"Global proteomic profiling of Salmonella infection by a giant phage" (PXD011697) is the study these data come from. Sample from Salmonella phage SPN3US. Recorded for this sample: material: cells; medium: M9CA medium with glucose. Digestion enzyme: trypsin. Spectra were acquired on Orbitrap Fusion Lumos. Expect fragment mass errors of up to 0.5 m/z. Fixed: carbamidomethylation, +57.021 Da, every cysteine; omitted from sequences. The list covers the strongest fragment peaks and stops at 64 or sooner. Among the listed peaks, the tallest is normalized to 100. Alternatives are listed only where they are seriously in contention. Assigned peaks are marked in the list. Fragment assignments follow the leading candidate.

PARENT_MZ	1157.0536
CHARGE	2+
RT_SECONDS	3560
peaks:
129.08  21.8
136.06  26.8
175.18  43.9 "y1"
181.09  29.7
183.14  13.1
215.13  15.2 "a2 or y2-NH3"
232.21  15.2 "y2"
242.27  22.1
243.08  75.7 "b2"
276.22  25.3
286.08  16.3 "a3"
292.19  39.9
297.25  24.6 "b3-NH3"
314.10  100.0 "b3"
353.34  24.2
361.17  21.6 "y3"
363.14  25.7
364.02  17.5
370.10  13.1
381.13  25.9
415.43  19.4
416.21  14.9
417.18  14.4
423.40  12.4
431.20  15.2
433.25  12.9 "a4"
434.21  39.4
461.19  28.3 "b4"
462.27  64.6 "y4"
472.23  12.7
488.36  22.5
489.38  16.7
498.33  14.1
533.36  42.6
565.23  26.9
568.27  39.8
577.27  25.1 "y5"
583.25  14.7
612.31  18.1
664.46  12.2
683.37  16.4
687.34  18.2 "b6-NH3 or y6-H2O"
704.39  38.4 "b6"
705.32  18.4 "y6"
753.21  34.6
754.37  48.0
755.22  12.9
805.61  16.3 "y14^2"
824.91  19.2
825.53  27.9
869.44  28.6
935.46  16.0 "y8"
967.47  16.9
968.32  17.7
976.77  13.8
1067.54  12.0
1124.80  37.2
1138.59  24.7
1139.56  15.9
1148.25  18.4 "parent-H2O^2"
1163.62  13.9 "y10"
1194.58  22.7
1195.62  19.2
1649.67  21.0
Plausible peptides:
1) NQAFKN(+0.98)GEFIEVTEKDTEGR | 98%
Mods: deamidation on N6
Precursor error: +0.2 ppm
Bonds covered: 12 of 19
Residues whose order the peaks leave open: N1-Q2, K5-N6, G7-I10, E11-V12, T13-E14